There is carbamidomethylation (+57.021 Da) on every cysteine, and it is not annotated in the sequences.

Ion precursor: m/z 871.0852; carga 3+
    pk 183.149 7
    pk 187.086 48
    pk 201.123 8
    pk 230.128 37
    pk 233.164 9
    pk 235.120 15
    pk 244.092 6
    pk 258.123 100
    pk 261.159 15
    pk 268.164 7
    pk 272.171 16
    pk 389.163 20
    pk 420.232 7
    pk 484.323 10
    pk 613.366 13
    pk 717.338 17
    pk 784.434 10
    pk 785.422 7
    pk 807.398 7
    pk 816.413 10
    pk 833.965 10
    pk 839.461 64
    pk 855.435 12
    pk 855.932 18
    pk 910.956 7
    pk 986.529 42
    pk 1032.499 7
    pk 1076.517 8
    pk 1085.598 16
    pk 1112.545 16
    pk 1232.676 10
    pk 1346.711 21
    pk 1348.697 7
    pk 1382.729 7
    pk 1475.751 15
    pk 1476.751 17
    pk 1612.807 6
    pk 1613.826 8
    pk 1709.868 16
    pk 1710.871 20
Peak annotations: y2 at 272.171, y4 at 484.323, y5 at 613.366, y7 at 839.461, y7²⁺ at 420.232, y8 at 986.529, y9 at 1085.598, y10 at 1232.676, y11 at 1346.711, y12 at 1475.751, y13 at 1612.807, y14 at 1709.868, y14²⁺ at 855.435, y18²⁺ at 1076.517, b2 at 258.123, b3 at 389.163, y15-NH3²⁺ at 910.956, y17-NH3²⁺ at 1032.499, a2 at 230.128, int(PH) at 235.120, int(QD) at 244.092, y14²⁺+i at 855.932, y12+i at 1476.751, y14+i at 1710.871
Proposed sequence: AWMAAQDQPHENFVFPEEVLPR
Conf.: 0.99
Modifications: none | Error: +0.5 ppm | Matched intensity: 72% | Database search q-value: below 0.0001 | From protein: Photosystem II D2 protein (psbD, A0T097) | Species: Phaeodactylum tricornutum

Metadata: The sample derives from Phaeodactylum tricornutum. Sample conditions: material: cells. Digest: trypsin. Acquisition instrument: Q Exactive Plus.